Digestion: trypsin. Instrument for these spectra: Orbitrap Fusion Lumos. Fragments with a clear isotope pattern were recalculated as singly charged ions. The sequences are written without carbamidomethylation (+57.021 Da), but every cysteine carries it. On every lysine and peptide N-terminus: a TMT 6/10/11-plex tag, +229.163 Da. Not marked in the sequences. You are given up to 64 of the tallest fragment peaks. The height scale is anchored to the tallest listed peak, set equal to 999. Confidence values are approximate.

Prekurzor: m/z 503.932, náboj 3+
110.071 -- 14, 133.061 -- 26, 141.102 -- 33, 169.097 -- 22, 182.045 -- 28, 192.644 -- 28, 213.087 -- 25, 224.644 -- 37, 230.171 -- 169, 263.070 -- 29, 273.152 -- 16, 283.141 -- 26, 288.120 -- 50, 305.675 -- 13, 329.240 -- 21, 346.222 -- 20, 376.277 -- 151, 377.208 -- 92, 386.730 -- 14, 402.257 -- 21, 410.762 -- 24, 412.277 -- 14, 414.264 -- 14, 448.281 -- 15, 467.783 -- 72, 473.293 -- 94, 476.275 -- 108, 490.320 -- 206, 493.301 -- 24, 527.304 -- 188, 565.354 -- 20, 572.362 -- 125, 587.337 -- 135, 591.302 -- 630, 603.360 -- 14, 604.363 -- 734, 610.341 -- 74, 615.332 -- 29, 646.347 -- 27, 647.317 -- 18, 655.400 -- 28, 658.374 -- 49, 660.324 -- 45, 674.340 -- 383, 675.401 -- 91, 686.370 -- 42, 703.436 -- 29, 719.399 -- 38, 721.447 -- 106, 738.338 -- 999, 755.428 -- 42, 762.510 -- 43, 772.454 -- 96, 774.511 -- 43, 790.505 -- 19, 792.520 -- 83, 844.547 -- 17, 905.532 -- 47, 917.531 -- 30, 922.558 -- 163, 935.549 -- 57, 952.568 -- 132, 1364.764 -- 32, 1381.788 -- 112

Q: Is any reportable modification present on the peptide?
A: Yes, this peptide carries oxidation on M1 and oxidation on M4.

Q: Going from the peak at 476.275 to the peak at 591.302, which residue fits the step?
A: With a residue mass of 115.027, aspartate (D) matches the gap of 115.027.

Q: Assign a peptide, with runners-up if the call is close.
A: M[+15.9949]VDM[+15.9949]PANNK
Certainty: confident, 99%
Other possibilities: none

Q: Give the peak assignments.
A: 738.338 b4, 604.363 y3, 591.302 b3, 674.340 b4-CH4SO, 490.320 y2, 527.304 b3-CH4SO, 230.171 intact tag, 376.277 y1, 587.337 y3-NH3, 476.275 b2, 772.454 y5, 473.293 y2-NH3, 377.208 b1, 675.401 y4, 658.374 y4-NH3, 755.428 y5-NH3, 141.102 int(PA-CO), 263.070 int(DM[+15.9949]), 283.141 int(PAN), 169.097 int(PA), 448.281 a2, 386.730 y5++, 412.277 b2-CH4SO